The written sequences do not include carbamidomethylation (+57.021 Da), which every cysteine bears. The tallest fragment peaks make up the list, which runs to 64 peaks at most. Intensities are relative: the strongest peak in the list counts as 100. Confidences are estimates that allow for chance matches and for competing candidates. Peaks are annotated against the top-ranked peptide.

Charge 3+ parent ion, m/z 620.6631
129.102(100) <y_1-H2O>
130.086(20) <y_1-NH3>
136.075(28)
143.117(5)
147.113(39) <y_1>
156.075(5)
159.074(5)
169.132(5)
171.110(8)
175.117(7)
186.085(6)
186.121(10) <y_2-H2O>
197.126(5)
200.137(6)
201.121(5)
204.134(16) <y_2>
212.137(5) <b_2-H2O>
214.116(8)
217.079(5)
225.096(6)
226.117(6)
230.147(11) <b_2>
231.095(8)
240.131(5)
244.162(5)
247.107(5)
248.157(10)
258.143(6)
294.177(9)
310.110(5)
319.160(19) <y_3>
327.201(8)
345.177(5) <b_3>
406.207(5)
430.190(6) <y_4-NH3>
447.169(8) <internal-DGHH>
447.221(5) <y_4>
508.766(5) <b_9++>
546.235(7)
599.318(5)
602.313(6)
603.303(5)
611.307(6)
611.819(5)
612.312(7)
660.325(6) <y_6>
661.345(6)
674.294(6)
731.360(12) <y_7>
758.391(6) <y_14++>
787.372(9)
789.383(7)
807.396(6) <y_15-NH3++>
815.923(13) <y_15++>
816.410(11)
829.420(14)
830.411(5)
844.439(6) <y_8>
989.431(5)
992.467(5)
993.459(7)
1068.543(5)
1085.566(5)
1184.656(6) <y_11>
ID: TKDGHHVQLLANVQDGK
Estimated confidence: 0.99
Modifications: none | Calculated mass: 1858.9650 Da | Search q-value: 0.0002 | Observed mass: 1858.967 Da | Stretches of unproven order: T1-K2, G4-H6, V7-L9, N12-V13

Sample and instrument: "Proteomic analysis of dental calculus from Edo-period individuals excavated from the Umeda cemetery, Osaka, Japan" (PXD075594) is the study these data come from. Calculus (<10 mg) decalcified with EDTA (Tryps-IN protocol); EDTA supernatant and washed pellet fractions digested with trypsin and Lys-C, C18 StageTip cleanup; LC-MS/MS on Orbitrap Q Exactive Plus. Recorded for this sample: organism: Homo sapiens; material: dental calculus (archaeological). Proteolysis: trypsin. Acquired on Q Exactive Plus with HCD.